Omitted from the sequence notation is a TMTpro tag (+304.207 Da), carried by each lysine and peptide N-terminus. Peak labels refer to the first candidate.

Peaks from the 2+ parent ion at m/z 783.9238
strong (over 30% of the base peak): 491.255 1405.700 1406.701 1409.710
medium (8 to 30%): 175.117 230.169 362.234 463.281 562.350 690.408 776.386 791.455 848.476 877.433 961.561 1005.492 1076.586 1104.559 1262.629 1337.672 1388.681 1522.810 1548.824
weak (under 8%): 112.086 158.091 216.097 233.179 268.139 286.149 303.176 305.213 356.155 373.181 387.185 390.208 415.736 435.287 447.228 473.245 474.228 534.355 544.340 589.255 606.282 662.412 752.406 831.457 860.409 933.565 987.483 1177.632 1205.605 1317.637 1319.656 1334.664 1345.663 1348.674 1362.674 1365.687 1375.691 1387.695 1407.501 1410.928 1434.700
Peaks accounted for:
- 112.086: imm R-NH3
- 158.091: y1-NH3+
- 175.117: y1+
- 216.097: SQ internal
- 286.149: y2-NH3+
- 303.176: y2+
- 305.213: whole tag
- 362.234: b1+
- 373.181: y3-NH3+
- 387.185: TGLD internal
- 390.208: y3+
- 435.287: a2+
- 463.281: b2+
- 473.245: y4-H2O+
- 474.228: y4-NH3+
- 491.255: y4+
- 534.355: a3+
- 544.340: b3-H2O+
- 562.350: b3+
- 589.255: y5-NH3+
- 606.282: y5+
- 662.412: a4+
- 690.408: b4+
- 776.386: y7+
- 791.455: b5+
- 831.457: b6-NH3+
- 848.476: b6+
- 860.409: y8-NH3+
- 877.433: y8+
- 933.565: a7+
- 961.561: b7+
- 987.483: y9-H2O+
- 1005.492: y9+
- 1076.586: b8+
- 1104.559: y10+
- 1177.632: b9+
- 1205.605: y11+
- 1375.691: b11-NH3+
Top candidate: GTVQTGLDTSQR
ID confidence: 0.99
Alternatives: -
Molecular formula: C58[13C]7H112N18[15N]2O24; Monoisotopic mass: 1565.8334 Da; Precursor error: -0.2 ppm; Intensity explained: 55%; Cleavages seen: 11 of 11; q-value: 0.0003; From protein: Perilipin-4 (Plin4, O88492)

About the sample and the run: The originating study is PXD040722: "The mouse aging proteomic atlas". The sample was taken from Mus musculus. Sample conditions: strain: C57BL/6J; genotype: wild type; mixed in run: ages 6, 15, 24 and 30 months. Enzyme: trypsin. Instrument for these spectra: Orbitrap Fusion Lumos.